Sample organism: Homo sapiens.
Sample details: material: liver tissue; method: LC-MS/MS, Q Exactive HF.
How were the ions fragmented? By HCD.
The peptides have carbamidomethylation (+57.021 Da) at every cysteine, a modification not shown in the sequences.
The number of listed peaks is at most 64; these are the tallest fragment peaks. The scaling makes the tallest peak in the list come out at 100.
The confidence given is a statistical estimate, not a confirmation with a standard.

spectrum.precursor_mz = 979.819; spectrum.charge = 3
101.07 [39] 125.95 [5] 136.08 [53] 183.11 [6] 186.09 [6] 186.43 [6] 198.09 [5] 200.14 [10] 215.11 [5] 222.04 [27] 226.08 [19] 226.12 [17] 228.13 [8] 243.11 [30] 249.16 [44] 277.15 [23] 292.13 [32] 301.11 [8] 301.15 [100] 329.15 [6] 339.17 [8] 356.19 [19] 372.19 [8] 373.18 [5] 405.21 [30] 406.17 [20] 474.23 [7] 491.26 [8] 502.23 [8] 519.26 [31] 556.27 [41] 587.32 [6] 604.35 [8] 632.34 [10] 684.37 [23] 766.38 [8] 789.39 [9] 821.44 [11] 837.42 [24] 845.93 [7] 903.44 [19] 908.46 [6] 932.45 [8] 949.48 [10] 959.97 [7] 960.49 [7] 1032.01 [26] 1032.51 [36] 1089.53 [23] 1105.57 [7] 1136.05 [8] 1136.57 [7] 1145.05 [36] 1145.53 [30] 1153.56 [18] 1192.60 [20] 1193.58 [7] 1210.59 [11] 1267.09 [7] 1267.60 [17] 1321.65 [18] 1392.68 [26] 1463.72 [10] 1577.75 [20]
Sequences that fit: {"IYQNIQDGSLDLNAAESGVQHKPSAPQG": "confident"}
Molecular formula: C125H197N37O45 | Explained intensity: 81% | Backbone bonds with an ion: 22 of 27 | Taxon: Homo sapiens | Precursor neutral mass: 2936.435 Da | Residues whose order the peaks leave open: I1-Y2, G18-V19, P23-S24, P26-G28
Interpreted peaks: 101.07 is Imm-Q, 136.08 is Imm-Y, 186.09 is y2-H2O, 200.14 is internal-NI-CO, 215.11 is internal-QN-CO, 226.12 is internal-PQ, 228.13 is internal-NI, 243.11 is internal-QN, 249.16 is a2, 277.15 is b2, 292.13 is internal-YQ, 301.11 is internal-QDG, 301.15 is y3, 356.19 is internal-QNI, 372.19 is y4, 405.21 is b3, 406.17 is internal-YQN, 491.26 is a4, 502.23 is b4-NH3, 519.26 is b4, 556.27 is y6, 604.35 is a5, 632.34 is b5, 684.37 is y7, 789.39 is y16²⁺, 821.44 is y8, 837.42 is y17-NH3²⁺, 845.93 is y17²⁺, 903.44 is y18²⁺, 932.45 is b8, 949.48 is y9, 959.97 is y19²⁺, 1032.01 is y21²⁺, 1032.51 is y21²⁺ iso1, 1089.53 is y22²⁺, 1105.57 is y11, 1145.05 is y23-NH3²⁺, 1153.56 is y23²⁺, 1192.60 is y12, 1321.65 is y13, 1392.68 is y14, 1463.72 is y15, 1577.75 is y16